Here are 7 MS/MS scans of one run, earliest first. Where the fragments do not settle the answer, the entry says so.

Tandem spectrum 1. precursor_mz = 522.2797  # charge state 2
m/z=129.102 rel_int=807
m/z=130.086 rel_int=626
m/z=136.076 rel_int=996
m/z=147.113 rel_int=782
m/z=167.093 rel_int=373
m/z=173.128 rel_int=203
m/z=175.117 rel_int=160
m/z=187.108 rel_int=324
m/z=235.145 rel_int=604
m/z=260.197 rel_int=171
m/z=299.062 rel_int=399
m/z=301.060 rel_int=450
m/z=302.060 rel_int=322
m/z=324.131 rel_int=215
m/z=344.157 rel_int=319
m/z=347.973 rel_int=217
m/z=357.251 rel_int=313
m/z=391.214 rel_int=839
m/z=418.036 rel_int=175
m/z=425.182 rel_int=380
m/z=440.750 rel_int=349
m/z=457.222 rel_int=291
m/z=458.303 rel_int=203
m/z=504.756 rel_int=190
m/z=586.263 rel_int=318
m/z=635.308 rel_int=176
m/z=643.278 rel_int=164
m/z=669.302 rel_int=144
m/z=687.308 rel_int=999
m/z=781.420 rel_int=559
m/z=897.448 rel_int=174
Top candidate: YVH(+57.02)ETPLK, probability 0.70
Fragment matches: 129.102 (y1-H2O), 130.086 (y1-NH3), 136.076 (imm. Y), 147.113 (y1), 235.145 (a2), 260.197 (y2), 324.131 (internal-H(+57.02)E), 344.157 (b5++), 357.251 (y3), 391.214 (y6++), 425.182 (internal-H(+57.02)ET), 440.750 (y7++), 457.222 (b3), 458.303 (y4), 586.263 (b4), 669.302 (b5-H2O), 687.308 (b5), 781.420 (y6), 897.448 (b7)

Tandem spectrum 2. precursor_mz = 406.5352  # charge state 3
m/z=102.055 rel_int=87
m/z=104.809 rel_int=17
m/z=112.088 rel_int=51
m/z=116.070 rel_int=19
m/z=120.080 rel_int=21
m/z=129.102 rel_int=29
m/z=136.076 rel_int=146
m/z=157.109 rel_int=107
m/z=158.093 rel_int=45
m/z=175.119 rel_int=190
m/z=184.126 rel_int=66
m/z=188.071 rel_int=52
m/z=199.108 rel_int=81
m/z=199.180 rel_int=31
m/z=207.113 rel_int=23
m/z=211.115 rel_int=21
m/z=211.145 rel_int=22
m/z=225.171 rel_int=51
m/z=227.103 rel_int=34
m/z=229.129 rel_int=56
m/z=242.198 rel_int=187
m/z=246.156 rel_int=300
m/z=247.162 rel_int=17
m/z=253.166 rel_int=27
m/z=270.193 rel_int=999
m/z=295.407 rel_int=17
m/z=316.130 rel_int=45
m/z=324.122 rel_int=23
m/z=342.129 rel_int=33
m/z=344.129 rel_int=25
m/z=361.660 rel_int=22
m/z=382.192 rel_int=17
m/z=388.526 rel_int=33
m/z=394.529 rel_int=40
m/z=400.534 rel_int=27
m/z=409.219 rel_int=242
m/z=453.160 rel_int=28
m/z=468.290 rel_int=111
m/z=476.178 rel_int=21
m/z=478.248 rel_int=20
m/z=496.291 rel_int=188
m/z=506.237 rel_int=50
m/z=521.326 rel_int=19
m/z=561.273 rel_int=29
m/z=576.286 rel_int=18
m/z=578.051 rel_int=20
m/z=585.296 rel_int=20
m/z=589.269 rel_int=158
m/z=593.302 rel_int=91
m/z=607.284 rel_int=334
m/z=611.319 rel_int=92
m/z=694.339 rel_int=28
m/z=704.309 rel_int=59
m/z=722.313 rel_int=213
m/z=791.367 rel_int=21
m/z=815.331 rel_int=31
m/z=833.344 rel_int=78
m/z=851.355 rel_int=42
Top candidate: RLPEDES(-18.01)YAR, probability 0.65 / RLPEDE(-18.01)SYAR, probability 0.20
Too few site-determining ions to place the modification firmly.
Fragment matches for the first candidate: 102.055 (imm. E), 112.088 (imm. R-NH3), 136.076 (imm. Y), 157.109 (y1-H2O), 158.093 (y1-NH3), 175.119 (y1), 184.126 (b3++), 199.108 (internal-PE-CO), 211.145 (internal-LP), 227.103 (internal-PE), 229.129 (y2-NH3), 242.198 (a2), 246.156 (y2), 253.166 (b2-NH3), 270.193 (b2), 324.122 (internal-PED-H2O), 342.129 (internal-PED), 361.660 (y6++), 400.534 (p-H2O+++), 409.219 (y3), 468.290 (a4), 478.248 (y4), 496.291 (b4), 589.269 (y5-H2O), 593.302 (b5-H2O), 607.284 (y5), 611.319 (b5), 704.309 (y6-H2O), 722.313 (y6), 791.367 (b7-H2O), 833.344 (y7-H2O), 851.355 (y7)

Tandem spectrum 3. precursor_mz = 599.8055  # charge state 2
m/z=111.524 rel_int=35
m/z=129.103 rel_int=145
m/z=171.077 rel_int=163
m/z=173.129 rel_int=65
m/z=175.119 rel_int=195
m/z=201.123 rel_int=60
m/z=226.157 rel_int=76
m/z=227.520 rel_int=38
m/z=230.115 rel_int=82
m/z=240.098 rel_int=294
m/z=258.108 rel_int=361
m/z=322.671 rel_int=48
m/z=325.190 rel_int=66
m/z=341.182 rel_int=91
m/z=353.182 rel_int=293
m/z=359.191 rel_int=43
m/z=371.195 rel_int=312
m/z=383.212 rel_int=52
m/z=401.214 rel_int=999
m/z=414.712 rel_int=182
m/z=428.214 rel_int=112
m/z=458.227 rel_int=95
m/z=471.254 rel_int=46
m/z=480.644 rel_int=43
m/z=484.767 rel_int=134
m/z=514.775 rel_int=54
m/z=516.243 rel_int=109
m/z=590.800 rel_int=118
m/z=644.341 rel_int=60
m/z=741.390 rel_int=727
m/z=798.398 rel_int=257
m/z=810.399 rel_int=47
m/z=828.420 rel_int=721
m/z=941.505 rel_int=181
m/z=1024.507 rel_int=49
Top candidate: (+27.99)-AASLSPKDPER, probability 0.90
Intensity explained: 92%
Fragment matches: 171.077 (b2), 173.129 (internal-SL-CO), 175.119 (y1), 201.123 (internal-SL), 226.157 (internal-PK), 230.115 (a3), 240.098 (b3-H2O), 258.108 (b3), 322.671 (y5++), 341.182 (internal-PKD), 353.182 (b4-H2O), 359.191 (internal-ASLS), 371.195 (b4), 401.214 (y3), 414.712 (y7++), 428.214 (internal-SPKD), 458.227 (b5), 471.254 (y8++), 514.775 (y9++), 516.243 (y4), 590.800 (p-H2O++), 644.341 (y5), 741.390 (y6), 798.398 (b8), 810.399 (y7-H2O), 828.420 (y7), 941.505 (y8), 1024.507 (b10)

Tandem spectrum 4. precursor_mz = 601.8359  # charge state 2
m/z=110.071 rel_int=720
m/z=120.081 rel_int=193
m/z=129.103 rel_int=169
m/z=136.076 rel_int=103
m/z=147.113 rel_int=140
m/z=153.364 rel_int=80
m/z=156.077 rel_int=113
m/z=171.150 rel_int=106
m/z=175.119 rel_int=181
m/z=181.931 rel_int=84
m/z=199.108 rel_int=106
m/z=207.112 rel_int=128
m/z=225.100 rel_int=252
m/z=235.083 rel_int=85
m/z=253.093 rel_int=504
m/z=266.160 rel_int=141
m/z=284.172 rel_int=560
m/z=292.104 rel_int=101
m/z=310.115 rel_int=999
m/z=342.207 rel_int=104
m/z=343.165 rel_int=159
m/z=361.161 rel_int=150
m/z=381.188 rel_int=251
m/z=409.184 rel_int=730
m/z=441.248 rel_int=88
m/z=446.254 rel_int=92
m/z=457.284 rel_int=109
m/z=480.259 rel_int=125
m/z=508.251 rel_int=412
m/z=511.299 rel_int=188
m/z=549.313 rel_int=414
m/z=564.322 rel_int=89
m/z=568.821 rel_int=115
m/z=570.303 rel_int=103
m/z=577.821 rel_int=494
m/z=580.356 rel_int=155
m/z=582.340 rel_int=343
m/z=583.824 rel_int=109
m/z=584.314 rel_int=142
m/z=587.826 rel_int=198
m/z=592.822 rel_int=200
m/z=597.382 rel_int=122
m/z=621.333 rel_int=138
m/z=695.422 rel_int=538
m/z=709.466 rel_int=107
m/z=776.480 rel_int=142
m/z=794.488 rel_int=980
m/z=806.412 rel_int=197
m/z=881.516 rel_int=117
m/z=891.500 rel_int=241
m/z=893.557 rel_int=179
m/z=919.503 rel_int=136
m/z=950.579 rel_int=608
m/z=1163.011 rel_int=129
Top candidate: (+27.99)-SHGVVIAGGIHK, probability 0.90
Intensity explained: 66%
Fragment matches: 110.071 (imm. H), 129.103 (y1-H2O), 147.113 (y1), 225.100 (a2), 235.083 (b2-H2O), 253.093 (b2), 266.160 (y2-H2O), 284.172 (y2), 292.104 (b3-H2O), 310.115 (b3), 381.188 (a4), 409.184 (b4), 480.259 (a5), 508.251 (b5), 511.299 (y5), 582.340 (y6), 621.333 (b6), 695.422 (y7), 794.488 (y8), 806.412 (b9), 891.500 (a10), 893.557 (y9), 919.503 (b10), 950.579 (y10)

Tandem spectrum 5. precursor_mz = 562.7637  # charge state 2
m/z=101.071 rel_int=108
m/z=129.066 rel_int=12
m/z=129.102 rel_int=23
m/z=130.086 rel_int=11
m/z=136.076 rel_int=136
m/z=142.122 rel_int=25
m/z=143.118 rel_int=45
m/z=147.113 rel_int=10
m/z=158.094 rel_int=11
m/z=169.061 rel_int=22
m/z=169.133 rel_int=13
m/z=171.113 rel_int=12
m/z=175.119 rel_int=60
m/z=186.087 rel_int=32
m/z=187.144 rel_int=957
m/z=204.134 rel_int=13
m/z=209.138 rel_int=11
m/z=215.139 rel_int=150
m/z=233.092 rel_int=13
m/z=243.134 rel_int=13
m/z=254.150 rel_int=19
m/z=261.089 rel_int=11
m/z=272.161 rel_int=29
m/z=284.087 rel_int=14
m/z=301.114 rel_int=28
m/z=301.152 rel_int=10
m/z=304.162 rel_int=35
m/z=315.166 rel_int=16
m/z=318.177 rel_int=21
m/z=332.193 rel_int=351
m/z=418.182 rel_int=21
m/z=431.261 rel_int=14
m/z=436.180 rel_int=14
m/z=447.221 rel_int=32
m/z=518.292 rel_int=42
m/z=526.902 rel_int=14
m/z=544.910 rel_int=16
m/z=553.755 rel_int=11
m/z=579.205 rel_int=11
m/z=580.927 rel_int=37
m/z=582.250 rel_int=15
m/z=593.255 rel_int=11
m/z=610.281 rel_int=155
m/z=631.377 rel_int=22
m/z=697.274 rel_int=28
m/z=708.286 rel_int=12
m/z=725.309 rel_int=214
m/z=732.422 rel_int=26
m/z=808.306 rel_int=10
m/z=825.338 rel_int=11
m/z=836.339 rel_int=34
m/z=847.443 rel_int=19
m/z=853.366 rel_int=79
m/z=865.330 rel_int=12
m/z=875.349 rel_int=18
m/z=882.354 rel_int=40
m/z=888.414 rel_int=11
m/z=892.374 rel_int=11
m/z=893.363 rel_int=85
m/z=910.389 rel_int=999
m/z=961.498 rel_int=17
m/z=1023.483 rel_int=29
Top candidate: unidentified

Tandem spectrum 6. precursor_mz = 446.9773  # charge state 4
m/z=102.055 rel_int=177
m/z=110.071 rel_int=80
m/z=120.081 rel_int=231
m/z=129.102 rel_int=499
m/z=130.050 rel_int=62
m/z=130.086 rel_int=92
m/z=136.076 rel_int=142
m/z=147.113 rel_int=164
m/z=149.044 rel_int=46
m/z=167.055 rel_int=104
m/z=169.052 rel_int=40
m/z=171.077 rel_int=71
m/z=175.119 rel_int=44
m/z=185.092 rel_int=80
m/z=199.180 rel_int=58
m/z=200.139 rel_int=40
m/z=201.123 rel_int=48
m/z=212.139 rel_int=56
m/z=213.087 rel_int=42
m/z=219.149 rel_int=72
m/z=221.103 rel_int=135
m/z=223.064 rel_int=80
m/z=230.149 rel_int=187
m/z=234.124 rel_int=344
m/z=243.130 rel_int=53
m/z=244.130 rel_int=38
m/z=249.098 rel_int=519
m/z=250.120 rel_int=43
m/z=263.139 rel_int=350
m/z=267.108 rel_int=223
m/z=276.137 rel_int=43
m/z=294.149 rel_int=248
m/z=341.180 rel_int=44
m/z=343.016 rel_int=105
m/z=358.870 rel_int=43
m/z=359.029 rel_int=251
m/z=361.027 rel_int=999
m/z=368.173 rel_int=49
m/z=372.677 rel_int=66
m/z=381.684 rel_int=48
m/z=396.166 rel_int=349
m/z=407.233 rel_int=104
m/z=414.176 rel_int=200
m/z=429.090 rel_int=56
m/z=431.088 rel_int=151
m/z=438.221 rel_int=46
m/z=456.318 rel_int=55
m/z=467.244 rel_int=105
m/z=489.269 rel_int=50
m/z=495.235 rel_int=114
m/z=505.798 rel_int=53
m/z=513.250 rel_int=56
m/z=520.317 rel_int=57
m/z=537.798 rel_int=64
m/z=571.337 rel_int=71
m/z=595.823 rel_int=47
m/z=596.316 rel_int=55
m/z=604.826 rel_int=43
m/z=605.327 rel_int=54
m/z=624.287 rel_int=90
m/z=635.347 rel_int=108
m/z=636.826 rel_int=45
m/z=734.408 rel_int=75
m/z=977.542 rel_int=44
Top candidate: EHFVES(-18.01)PDKVDLIM(+15.99)K, probability 0.45 / EHFVE(-18.01)SPDKVDLIM(+15.99)K, probability 0.45
Too few site-determining ions to place the modification firmly.
Fragment matches for the first candidate: 102.055 (a1), 110.071 (imm. H), 120.081 (imm. F), 129.102 (y1-H2O), 130.086 (y1-NH3), 147.113 (y1), 230.149 (y2-CH4SO), 249.098 (b2-H2O), 267.108 (b2), 276.137 (y2-H2O), 294.149 (y2), 341.180 (internal-PDK), 358.870 (y9+++), 396.166 (b3-H2O), 407.233 (y3), 414.176 (b3), 456.318 (y4-CH4SO), 489.269 (y8++), 495.235 (b4-H2O), 505.798 (y9-CH4SO++), 513.250 (b4), 520.317 (y4), 537.798 (y9++), 604.826 (y11-CH4SO++), 605.327 (y11-CH4SO++ M+1), 624.287 (b5-H2O), 635.347 (y5), 636.826 (y11++), 734.408 (y6), 977.542 (y8)

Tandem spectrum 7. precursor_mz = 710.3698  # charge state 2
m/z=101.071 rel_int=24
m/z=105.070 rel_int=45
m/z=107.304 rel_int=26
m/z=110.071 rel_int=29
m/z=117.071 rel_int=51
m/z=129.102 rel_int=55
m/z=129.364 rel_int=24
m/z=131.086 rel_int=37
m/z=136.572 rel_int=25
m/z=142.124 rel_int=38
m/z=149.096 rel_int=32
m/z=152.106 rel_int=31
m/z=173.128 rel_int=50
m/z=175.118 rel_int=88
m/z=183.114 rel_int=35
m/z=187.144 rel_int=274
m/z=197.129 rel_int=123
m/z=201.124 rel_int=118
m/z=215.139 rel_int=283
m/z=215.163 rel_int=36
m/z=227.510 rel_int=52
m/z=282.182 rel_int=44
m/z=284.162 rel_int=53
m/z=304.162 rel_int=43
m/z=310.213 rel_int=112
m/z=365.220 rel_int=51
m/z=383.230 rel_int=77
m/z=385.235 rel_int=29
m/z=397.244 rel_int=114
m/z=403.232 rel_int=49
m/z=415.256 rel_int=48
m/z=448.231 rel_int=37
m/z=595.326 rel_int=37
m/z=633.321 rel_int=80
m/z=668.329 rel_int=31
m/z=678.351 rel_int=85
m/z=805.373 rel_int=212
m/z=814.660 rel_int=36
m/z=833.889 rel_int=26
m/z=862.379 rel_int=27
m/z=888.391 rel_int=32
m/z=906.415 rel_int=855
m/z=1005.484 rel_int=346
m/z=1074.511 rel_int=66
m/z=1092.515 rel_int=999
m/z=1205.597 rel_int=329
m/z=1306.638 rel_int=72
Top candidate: LTISVTD(+57.02)TEVER, probability 0.75
Fragment matches: 173.128 (internal-IS-CO), 175.118 (y1), 183.114 (internal-IS-H2O), 187.144 (a2), 197.129 (b2-H2O), 201.124 (internal-IS), 215.139 (b2), 304.162 (y2), 310.213 (b3-H2O), 397.244 (b4-H2O), 403.232 (y3), 415.256 (b4), 633.321 (y5), 805.373 (y6), 888.391 (y7-H2O), 906.415 (y7), 1005.484 (y8), 1074.511 (y9-H2O), 1092.515 (y9), 1205.597 (y10), 1306.638 (y11)

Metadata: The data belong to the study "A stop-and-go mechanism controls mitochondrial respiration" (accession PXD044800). The origin of the sample is Saccharomyces cerevisiae. The sample: material: mitochondria. Peptides were produced with trypsin as the protease. Acquired on Orbitrap Exploris 480.